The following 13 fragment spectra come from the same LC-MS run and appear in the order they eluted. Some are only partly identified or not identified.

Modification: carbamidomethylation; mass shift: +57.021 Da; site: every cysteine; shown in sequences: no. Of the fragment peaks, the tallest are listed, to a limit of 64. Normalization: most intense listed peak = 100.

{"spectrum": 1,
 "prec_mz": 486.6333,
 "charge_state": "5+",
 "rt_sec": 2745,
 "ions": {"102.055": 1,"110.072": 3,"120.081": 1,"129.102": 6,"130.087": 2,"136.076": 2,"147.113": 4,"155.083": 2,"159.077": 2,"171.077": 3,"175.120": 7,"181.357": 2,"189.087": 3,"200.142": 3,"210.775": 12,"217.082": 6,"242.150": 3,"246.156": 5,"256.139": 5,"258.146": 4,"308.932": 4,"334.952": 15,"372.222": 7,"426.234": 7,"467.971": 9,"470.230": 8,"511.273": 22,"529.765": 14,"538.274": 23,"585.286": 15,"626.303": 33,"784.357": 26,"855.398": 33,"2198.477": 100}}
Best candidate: EKREELTDGQATSEASADAGHAR
Estimated confidence: high
Precursor error: +3.6 ppm
Backbone bonds with an ion: 8 of 22
Peak assignments:
175.120	y1 +R
246.156	y2 +A
511.273	y5 +AGH
256.139	y5++
626.303	y6 +D
784.357	y8 +SA
855.398	y9 +A
258.146	b2 +EK
529.765	b9++
585.286	b10-NH3++
102.055	a1
159.077	AS internal
171.077	TS-H2O internal
189.087	TS internal
217.082	TD internal
110.072	imm(H)

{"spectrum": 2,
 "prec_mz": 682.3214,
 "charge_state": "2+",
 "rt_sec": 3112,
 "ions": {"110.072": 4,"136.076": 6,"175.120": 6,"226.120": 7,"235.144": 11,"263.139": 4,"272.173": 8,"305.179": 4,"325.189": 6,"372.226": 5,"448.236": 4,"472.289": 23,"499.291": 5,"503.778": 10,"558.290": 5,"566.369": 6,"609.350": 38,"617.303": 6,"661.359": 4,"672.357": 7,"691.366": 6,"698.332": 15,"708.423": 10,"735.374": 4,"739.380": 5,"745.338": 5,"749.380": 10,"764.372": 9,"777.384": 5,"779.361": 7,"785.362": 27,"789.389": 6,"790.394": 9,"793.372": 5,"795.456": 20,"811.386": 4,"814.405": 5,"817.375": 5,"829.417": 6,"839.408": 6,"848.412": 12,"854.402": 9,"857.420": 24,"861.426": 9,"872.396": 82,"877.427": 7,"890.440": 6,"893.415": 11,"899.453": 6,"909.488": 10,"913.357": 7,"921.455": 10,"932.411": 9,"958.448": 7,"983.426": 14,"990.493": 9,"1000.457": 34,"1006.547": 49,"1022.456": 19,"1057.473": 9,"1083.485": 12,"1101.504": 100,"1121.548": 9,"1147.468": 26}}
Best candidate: YVTQSSSYICR
Estimated confidence: very high
Precursor error: +3.3 ppm
Backbone bonds with an ion: 7 of 10
Peak assignments:
175.120	y1 +R
448.236	y3 +IC
698.332	y5 +SY
785.362	y6 +S
872.396	y7 +S
1000.457	y8 +Q
1101.504	y9 +T
263.139	b2 +YV
983.426	y8-NH3
1083.485	y9-H2O
235.144	a2
136.076	imm(Y)

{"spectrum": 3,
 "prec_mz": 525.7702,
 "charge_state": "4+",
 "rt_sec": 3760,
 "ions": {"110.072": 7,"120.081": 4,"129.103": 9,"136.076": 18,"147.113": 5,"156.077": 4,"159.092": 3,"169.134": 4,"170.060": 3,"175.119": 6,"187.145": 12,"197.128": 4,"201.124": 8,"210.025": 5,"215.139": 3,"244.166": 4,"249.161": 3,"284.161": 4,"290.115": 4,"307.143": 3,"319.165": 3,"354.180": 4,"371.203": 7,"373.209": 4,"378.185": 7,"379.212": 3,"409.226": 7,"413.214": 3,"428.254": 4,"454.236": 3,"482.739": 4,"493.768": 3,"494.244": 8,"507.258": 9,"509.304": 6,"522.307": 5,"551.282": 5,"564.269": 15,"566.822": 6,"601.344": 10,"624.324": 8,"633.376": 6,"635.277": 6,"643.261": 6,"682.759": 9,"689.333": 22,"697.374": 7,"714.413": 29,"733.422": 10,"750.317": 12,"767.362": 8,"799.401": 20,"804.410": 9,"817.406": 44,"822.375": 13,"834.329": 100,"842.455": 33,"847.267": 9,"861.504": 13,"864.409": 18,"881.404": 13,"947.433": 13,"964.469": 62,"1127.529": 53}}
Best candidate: KQNLTSSTLYFQCRPEK
Estimated confidence: high
Precursor error: +2.2 ppm
Backbone bonds with an ion: 7 of 16
Peak assignments:
147.113	y1 +K
373.209	y3 +PE
689.333	y5 +CR
817.406	y6 +Q
964.469	y7 +F
482.739	y7++
1127.529	y8 +Y
564.269	y8++
371.203	b3 +KQN
129.103	y1-H2O
947.433	y7-NH3
354.180	b3-NH3
120.081	imm(F)
136.076	imm(Y)

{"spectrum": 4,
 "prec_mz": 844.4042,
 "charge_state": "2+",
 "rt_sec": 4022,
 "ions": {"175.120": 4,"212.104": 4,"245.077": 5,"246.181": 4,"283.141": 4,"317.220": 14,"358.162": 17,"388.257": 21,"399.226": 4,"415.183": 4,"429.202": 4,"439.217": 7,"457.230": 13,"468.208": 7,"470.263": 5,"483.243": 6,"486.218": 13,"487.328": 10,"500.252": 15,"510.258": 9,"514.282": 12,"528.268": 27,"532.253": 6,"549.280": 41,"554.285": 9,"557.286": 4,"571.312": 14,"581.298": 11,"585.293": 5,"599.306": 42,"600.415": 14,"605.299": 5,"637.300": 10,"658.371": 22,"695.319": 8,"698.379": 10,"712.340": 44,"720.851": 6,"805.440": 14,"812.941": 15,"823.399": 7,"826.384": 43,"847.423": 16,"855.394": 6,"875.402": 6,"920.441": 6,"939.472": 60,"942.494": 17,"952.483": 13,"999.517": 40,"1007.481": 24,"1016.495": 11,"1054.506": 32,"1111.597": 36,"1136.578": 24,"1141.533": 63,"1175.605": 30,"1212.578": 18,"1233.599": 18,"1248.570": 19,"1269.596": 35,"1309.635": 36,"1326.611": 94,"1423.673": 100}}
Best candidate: SYATEHGHFPFAPAR
Estimated confidence: high
Precursor error: +2.1 ppm
Backbone bonds with an ion: 6 of 14
Peak assignments:
175.120	y1 +R
658.371	y6
805.440	y7 +F
942.494	y8 +H
999.517	y9 +G
1136.578	y10 +H
Probable co-eluting peptide: VYPGGASDLNYPYNR, charge 2, m/z 843.40; its peaks: y4 549.280, y5 712.340, y6 826.384, y7 939.472, y9 1141.533, y11 1269.596, y12 1326.611, y13 1423.673

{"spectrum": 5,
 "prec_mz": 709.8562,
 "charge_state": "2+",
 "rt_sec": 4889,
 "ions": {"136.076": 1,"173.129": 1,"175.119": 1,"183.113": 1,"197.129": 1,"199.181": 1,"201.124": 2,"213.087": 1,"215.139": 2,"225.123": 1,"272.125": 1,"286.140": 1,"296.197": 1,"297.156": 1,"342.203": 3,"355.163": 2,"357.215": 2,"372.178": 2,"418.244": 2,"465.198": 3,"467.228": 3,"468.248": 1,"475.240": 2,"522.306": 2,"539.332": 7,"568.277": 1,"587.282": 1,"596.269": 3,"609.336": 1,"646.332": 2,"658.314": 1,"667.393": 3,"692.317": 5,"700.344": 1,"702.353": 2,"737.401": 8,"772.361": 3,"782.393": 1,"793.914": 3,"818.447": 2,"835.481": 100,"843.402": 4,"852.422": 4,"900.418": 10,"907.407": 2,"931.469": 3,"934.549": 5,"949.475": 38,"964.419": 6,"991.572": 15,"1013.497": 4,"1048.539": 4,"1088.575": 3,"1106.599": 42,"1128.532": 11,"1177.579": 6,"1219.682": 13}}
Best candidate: ILDLGANAVDDM(+15.99)R
Estimated confidence: low
Peak assignments:
175.119	y1 +R
907.407	y8
964.419	y9 +G
342.203	b3 +ILD
587.282	y5-CH4SO
658.314	y6-CH4SO
772.361	y7-CH4SO
900.418	y9-CH4SO
1013.497	y10-CH4SO
1128.532	y11-CH4SO
199.181	a2

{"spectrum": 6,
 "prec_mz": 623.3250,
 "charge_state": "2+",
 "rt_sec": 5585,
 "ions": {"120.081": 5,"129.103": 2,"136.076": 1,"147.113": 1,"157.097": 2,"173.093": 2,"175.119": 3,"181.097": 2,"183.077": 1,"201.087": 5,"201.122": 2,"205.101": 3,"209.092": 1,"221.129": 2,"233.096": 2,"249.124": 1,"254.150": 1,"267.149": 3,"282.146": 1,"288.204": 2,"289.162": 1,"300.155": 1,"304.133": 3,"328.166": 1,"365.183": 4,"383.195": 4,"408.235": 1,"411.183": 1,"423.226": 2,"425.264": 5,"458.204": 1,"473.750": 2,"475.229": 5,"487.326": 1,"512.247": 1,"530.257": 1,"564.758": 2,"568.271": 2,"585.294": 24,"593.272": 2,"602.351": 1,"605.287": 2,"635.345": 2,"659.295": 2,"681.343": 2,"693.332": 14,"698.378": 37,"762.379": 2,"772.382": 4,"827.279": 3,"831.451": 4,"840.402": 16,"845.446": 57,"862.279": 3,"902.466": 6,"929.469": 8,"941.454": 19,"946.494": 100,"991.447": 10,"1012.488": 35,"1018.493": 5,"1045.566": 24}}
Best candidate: EAVTFLCHIR
Estimated confidence: very high
Precursor error: +1.5 ppm
Backbone bonds with an ion: 8 of 9
Peak assignments:
175.119	y1 +R
288.204	y2 +I
425.264	y3 +H
585.294	y4 +C
698.378	y5 +L
845.446	y6 +F
423.226	y6++
946.494	y7 +T
473.750	y7++
1045.566	y8 +V
201.087	b2 +EA
300.155	b3 +V
408.235	y3-NH3
568.271	y4-NH3
929.469	y7-NH3
183.077	b2-H2O
282.146	b3-H2O
383.195	b4-H2O
530.257	b5-H2O
173.093	a2
201.122	VT internal
221.129	TF-CO internal
249.124	TF internal
411.183	LCH internal
120.081	imm(F)
Probable co-eluting peptide: TMATFAFGENR, charge 2, m/z 622.79; its peaks: b2 233.096, y2 289.162, b3 304.133, y4 475.229, y6 693.332, y7 840.402, y8 941.454, y9 1012.488

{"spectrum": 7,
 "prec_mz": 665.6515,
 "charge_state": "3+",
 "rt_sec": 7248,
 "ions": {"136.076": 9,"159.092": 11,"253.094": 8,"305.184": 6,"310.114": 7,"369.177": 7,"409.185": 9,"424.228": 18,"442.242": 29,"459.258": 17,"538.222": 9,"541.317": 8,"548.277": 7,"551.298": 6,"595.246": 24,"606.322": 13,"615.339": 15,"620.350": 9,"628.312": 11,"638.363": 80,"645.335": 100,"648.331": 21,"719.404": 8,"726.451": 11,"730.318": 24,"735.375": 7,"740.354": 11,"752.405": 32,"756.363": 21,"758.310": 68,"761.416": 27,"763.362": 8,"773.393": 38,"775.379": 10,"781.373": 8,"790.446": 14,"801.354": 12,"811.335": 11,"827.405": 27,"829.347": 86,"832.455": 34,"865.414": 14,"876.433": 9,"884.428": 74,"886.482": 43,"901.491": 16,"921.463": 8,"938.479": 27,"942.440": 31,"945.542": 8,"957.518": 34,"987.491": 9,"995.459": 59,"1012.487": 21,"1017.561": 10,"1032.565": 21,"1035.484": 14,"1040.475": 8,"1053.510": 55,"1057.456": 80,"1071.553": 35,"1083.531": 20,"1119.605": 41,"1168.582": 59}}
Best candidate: DHGVEGYALDWNPVHTGK
Estimated confidence: very high
Precursor error: +2.2 ppm
Backbone bonds with an ion: 14 of 17
Peak assignments:
305.184	y3 +TGK
442.242	y4 +H
541.317	y5 +V
638.363	y6 +P
752.405	y7 +N
938.479	y8 +W
1053.510	y9 +D
253.094	b2 +DH
310.114	b3 +G
409.185	b4 +V
538.222	b5 +E
595.246	b6 +G
758.310	b7 +Y
829.347	b8 +A
942.440	b9 +L
1057.456	b10 +D
424.228	y4-H2O
620.350	y6-H2O
735.375	y7-NH3
921.463	y8-NH3
811.335	b8-H2O
730.318	a7
801.354	a8
136.076	imm(Y)
159.092	imm(W)
Probable co-eluting peptide: LPSSLALSASLDR, charge 2, m/z 665.38; its peaks: y6 648.331, y7 761.416, y8 832.455, y9 945.542, y10 1032.565, y11 1119.605

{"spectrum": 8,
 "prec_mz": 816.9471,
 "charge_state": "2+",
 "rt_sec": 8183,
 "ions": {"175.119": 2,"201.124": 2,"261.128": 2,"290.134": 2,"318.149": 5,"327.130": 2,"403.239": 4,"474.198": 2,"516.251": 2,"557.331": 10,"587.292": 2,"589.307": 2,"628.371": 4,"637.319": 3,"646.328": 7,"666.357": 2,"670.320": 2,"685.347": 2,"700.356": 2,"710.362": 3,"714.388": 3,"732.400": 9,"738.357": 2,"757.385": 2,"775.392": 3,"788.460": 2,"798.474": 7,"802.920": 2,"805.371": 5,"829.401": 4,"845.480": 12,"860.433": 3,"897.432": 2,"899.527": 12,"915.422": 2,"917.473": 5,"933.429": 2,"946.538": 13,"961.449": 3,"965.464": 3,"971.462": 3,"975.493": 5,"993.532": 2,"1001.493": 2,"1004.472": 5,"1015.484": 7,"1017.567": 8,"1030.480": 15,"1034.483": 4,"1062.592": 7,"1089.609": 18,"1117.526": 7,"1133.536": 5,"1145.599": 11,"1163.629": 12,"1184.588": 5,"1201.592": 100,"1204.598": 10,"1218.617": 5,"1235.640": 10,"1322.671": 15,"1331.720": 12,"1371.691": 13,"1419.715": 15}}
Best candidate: SLTPATYTGLAPELAK
Estimated confidence: very high
Precursor error: +1.6 ppm
Backbone bonds with an ion: 8 of 15
Peak assignments:
557.331	y5
628.371	y6 +A
798.474	y8 +GL
899.527	y9 +T
1062.592	y10 +Y
1163.629	y11 +T
1331.720	y13 +PA
666.357	y13++
201.124	b2 +SL
1145.599	y11-H2O
Probable co-eluting peptide: IM(+15.99)GIPEEEQMGLLR, charge 2, m/z 816.41; its peaks: y1 175.119, b2 261.128, b3 318.149, y8 975.493, y10 1201.592, y12 1371.691

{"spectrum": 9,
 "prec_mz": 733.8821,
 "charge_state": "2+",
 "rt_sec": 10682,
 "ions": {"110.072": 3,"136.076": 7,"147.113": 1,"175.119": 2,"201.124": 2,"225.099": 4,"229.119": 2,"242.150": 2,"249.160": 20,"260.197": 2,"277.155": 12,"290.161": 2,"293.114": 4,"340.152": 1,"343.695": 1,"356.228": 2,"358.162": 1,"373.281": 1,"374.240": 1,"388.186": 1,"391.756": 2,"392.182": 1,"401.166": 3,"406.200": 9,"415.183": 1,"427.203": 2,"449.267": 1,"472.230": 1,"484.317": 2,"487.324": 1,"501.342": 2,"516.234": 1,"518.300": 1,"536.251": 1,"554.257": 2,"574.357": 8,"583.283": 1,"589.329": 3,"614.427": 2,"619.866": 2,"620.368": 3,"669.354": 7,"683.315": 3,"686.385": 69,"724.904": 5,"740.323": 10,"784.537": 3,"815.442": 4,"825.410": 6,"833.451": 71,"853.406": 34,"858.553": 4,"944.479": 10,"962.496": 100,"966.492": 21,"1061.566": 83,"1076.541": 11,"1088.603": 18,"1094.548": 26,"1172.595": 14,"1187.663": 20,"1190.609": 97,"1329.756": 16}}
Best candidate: LYEVEFPALTER
Estimated confidence: very high
Precursor error: +3.0 ppm
Backbone bonds with an ion: 8 of 11
Peak assignments:
175.119	y1 +R
518.300	y4 +LTE
589.329	y5 +A
686.385	y6 +P
343.695	y6++
833.451	y7 +F
962.496	y8 +E
1061.566	y9 +V
1190.609	y10 +E
277.155	b2 +LY
406.200	b3 +E
669.354	y6-NH3
815.442	y7-H2O
944.479	y8-H2O
1172.595	y10-H2O
388.186	b3-H2O
249.160	a2
201.124	EV-CO internal
229.119	EV internal
293.114	YE internal
340.152	EVE-H2O internal
358.162	EVE internal
392.182	YEV internal
136.076	imm(Y)

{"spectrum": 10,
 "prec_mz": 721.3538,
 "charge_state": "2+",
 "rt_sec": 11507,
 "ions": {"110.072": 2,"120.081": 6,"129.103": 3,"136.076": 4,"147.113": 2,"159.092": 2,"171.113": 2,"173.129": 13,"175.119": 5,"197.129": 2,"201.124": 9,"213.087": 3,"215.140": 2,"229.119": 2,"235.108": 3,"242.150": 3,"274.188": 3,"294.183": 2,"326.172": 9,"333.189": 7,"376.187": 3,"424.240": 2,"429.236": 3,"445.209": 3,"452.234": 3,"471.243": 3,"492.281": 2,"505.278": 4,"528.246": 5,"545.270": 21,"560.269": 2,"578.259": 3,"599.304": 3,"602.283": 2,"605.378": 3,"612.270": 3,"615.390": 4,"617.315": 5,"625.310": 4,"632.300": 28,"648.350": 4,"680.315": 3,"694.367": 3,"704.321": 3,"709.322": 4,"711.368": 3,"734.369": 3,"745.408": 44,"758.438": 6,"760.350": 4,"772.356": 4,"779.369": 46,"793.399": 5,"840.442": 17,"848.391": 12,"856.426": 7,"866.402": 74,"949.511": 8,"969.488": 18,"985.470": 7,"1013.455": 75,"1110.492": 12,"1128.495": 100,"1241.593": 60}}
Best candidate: SILDFSFSPDASR
Estimated confidence: very high
Precursor error: +3.1 ppm
Backbone bonds with an ion: 9 of 12
Peak assignments:
175.119	y1 +R
333.189	y3 +AS
545.270	y5 +PD
632.300	y6 +S
779.369	y7 +F
866.402	y8 +S
1128.495	y10 +DF
1241.593	y11 +L
201.124	b2 +SI
429.236	b4 +LD
528.246	y5-NH3
848.391	y8-H2O
1110.492	y10-H2O
173.129	a2
213.087	PD internal
229.119	LD internal
235.108	FS internal
376.187	LDF internal
120.081	imm(F)

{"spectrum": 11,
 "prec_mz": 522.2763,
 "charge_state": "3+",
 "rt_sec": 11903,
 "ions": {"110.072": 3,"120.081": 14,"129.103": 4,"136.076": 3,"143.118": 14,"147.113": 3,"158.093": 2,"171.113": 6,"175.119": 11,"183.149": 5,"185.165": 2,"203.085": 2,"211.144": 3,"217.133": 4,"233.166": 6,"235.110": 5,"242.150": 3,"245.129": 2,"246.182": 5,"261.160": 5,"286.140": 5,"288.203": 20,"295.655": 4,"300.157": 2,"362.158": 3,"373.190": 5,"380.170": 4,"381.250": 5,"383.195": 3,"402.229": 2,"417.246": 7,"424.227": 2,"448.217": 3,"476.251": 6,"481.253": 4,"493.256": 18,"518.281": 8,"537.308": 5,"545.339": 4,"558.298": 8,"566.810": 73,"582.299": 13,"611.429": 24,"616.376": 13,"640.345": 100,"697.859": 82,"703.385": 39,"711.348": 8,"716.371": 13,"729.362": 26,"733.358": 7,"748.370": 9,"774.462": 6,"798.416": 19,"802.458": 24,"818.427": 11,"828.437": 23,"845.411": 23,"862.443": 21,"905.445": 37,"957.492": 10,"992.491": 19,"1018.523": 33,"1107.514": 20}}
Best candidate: GLDFPLSFRDEIR
Estimated confidence: very high
Precursor error: +1.6 ppm
Backbone bonds with an ion: 7 of 12
Peak assignments:
175.119	y1 +R
288.203	y2 +I
417.246	y3 +E
518.281	y8++
566.810	y9++ +P
640.345	y10++ +F
697.859	y11++ +D
171.113	b2 +GL
286.140	b3 +D
158.093	y1-NH3
905.445	y7-NH3
558.298	y9-NH3++
143.118	a2
183.149	PL-CO internal
211.144	PL internal
217.133	FP-CO internal
235.110	SF internal
245.129	FP internal
716.371	PLSFRD internal
120.081	imm(F)

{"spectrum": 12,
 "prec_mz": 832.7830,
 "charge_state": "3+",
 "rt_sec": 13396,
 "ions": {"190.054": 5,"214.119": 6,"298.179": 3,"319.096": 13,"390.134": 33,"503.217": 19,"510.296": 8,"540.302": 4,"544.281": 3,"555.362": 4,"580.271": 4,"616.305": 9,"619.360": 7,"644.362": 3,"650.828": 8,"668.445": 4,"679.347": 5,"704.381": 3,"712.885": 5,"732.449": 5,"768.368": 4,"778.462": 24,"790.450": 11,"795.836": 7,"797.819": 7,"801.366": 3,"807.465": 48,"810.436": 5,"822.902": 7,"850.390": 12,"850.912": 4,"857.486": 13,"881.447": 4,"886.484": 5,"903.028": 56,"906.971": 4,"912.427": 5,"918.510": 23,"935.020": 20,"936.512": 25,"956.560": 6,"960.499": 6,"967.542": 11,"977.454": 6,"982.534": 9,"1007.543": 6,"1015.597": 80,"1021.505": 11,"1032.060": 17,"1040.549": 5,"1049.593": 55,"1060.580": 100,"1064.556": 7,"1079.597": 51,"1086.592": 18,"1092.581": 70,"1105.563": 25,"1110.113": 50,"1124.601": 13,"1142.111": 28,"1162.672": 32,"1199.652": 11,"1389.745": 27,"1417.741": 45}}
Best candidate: VNVGEEPRPPASLAPSYLALLM(+15.99)R
Estimated confidence: high
Precursor error: +2.6 ppm
Backbone bonds with an ion: 9 of 22
Peak assignments:
619.360	y5
732.449	y6 +L
982.534	y8 +SY
1079.597	y9 +P
540.302	y9++
886.484	y16++
935.020	y17++ +P
1092.581	y20++ +GEE
1142.111	y21++ +V
214.119	b2 +VN
881.447	b8
1417.741	b14
555.362	y5-CH4SO
668.445	y6-CH4SO
1015.597	y9-CH4SO
903.028	y17-CH4SO++
1060.580	y20-CH4SO++
1110.113	y21-CH4SO++
960.499	b9-H2O
1389.745	a14

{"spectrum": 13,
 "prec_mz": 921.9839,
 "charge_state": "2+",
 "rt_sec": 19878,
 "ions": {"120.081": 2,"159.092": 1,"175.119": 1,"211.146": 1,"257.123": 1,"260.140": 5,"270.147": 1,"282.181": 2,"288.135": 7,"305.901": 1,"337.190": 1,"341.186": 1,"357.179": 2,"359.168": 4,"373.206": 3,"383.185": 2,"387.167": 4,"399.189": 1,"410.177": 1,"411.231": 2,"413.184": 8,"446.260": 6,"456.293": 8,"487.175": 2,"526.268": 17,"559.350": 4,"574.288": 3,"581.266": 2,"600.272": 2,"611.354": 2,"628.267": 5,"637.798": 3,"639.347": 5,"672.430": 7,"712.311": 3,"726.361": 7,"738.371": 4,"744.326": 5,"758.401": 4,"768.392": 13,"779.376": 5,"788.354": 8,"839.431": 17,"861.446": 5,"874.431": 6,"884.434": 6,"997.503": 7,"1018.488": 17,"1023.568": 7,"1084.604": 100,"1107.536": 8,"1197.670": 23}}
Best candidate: TWAESALPWELIEAVK
Estimated confidence: high
Precursor error: -1.7 ppm
Backbone bonds with an ion: 7 of 15
Peak assignments:
446.260	y4
559.350	y5 +I
672.430	y6 +L
1084.604	y9 +PWE
1197.670	y10 +L
288.135	b2 +TW
359.168	b3 +A
628.267	b6-H2O
260.140	a2
211.146	LP internal
282.181	ALP internal
387.167	WAE internal
413.184	PWE internal
526.268	LPWE internal
639.347	PWELI internal
768.392	PWELIE internal
159.092	imm(W)

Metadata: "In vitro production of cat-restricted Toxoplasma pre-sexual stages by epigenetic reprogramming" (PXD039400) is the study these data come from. Organisms in this study: Homo sapiens and Toxoplasma gondii RH. Digested with trypsin. Instrument | Q Exactive HF.